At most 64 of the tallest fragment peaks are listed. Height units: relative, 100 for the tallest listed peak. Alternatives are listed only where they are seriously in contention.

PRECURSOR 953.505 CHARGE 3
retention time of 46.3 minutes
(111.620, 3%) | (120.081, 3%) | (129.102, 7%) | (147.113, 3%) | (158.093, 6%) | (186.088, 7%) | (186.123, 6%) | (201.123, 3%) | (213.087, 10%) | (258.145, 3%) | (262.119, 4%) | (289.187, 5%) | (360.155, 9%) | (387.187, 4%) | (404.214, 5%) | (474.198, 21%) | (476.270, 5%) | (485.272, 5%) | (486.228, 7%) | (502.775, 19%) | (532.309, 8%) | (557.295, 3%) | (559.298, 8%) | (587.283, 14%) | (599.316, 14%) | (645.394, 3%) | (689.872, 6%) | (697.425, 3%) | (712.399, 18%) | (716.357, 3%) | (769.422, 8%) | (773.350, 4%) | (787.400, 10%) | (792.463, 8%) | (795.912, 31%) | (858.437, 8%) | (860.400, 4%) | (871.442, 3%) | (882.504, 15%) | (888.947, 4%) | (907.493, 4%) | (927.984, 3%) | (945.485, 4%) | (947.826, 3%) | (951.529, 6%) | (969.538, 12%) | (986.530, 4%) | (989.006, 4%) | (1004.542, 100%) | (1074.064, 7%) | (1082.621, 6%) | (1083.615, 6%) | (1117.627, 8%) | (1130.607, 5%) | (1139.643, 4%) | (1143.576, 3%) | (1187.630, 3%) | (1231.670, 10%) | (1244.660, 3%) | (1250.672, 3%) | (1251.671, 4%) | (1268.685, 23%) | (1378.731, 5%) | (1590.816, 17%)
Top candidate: NAGKDIIGLSLGEPDFNIPDFIKDAAK
Certainty: confident
Monoisotopic mass: 2857.4862 Da | Intensity explained: 92% | Bonds covered: 22 of 26 | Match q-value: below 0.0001 | Protein: Aminotransferase (Celly_0638, F0RB71) | Residues: 29-55 | Observed mass: 2857.493 Da | Residues whose order the peaks leave open: N1-A2, G3-K4, P14-D15
Peak identities:
(111.620, 3%) [?] | (120.081, 3%) [immonium F] | (129.102, 7%) [y_1-H2O+] | (147.113, 3%) [y_1+] | (158.093, 6%) [a_2+] | (186.088, 7%) [b_2+] | (186.123, 6%) [int. GK] | (201.123, 3%) [y_2-NH3+] | (213.087, 10%) [int. PD] | (258.145, 3%) [y_5-NH3++] | (262.119, 4%) [int. FN] | (289.187, 5%) [y_3+] | (360.155, 9%) [int. PDF] | (387.187, 4%) [y_4-NH3+] | (404.214, 5%) [y_4+] | (474.198, 21%) [int. PDFN] | (476.270, 5%) [b_10-H2O++] | (485.272, 5%) [b_10++] | (486.228, 7%) [b_5+] | (502.775, 19%) [y_9++] | (532.309, 8%) [y_5+] | (557.295, 3%) [?] | (559.298, 8%) [?] | (587.283, 14%) [int. PDFNI] | (599.316, 14%) [b_6+] | (645.394, 3%) [y_6+] | (689.872, 6%) [y_12++] | (697.425, 3%) [?] | (712.399, 18%) [b_7+] | (716.357, 3%) [int. PDFIKD] | (769.422, 8%) [b_8+] | (773.350, 4%) [?] | (787.400, 10%) [y_14-NH3++] | (792.463, 8%) [y_7+] | (795.912, 31%) [y_14++] | (858.437, 8%) [?] | (860.400, 4%) [?] | (871.442, 3%) [b_17++] | (882.504, 15%) [b_9+] | (888.947, 4%) [y_16++] | (907.493, 4%) [y_8+] | (927.984, 3%) [b_18++] | (945.485, 4%) [y_17++] | (947.826, 3%) [p-NH3+++] | (951.529, 6%) [b_10-H2O+] | (969.538, 12%) [b_10+] | (986.530, 4%) [y_9-H2O+] | (989.006, 4%) [y_18++] | (1004.542, 100%) [y_9+] | (1074.064, 7%) [y_20++] | (1082.621, 6%) [b_11+] | (1083.615, 6%) [?] | (1117.627, 8%) [y_10+] | (1130.607, 5%) [y_21++] | (1139.643, 4%) [b_12+] | (1143.576, 3%) [?] | (1187.630, 3%) [?] | (1231.670, 10%) [y_11+] | (1244.660, 3%) [y_23++] | (1250.672, 3%) [b_13-H2O+] | (1251.671, 4%) [b_13-H2O+ isotope] | (1268.685, 23%) [b_13+] | (1378.731, 5%) [y_12+] | (1590.816, 17%) [y_14+]

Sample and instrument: The study's record names Cellulophaga lytica and Pseudosulfitobacter pseudonitzschiae. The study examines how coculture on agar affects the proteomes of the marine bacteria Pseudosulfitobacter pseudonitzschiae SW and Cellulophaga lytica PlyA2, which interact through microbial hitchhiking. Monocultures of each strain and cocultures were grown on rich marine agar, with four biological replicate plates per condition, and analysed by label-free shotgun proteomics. Conditions of this sample: material: cells from agar colonies; medium: RMAR agar (1.2% agar). Protease: trypsin. The mass spectrometer used was Orbitrap Exploris 480, with HCD as the fragmentation method.